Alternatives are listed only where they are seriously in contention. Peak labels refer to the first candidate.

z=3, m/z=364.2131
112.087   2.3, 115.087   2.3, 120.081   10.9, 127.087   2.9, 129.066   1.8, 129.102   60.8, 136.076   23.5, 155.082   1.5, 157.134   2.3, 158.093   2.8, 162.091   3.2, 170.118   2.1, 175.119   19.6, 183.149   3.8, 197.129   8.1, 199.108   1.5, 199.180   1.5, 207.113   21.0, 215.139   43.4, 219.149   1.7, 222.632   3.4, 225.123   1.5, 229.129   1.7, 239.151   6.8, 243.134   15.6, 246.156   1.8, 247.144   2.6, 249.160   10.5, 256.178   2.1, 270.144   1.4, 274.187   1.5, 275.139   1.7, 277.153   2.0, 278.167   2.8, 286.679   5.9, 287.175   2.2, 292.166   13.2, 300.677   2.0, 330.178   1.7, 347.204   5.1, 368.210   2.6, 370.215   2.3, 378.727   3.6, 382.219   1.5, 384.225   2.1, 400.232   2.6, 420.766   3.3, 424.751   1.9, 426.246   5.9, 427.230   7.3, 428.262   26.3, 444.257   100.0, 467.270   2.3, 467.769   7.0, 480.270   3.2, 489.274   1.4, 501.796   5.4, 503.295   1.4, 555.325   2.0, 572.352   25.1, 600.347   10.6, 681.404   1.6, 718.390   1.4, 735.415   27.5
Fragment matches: y1 +R (175.119), y2 +A (246.156), y3 +T (347.204), y4 +P (444.257), y4++ (222.632), y5 +K (572.352), y5++ (286.679), y6 +Y (735.415), y6++ (368.210), y7++ +I (424.751), y8++ +E (489.274), b2 +LE (243.134), y1-NH3 (158.093), y2-NH3 (229.129), y3-NH3 (330.178), y4-H2O (426.246), y4-NH3 (427.230), y5-NH3 (555.325), y5-NH3++ (278.167), y6-NH3 (718.390), y8-H2O++ (480.270), b2-H2O (225.123), a2 (215.139), internal PT (199.108), internal IY-CO (249.160), internal PTA (270.144), internal IY (277.153), internal YK (292.166), imm R-NH3 (112.087), imm Y (136.076)
Candidate: LEIYKPTAR, probability 99%
Modified residues: none
Intensity explained: 61%
Backbone bonds with an ion: 8 of 8
Measured neutral mass: 1089.617 Da
Stretches of unproven order: none

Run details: Conditions of this sample: run type: standard. Frag. method: HCD. No biological sample was used; the peptides were synthesised.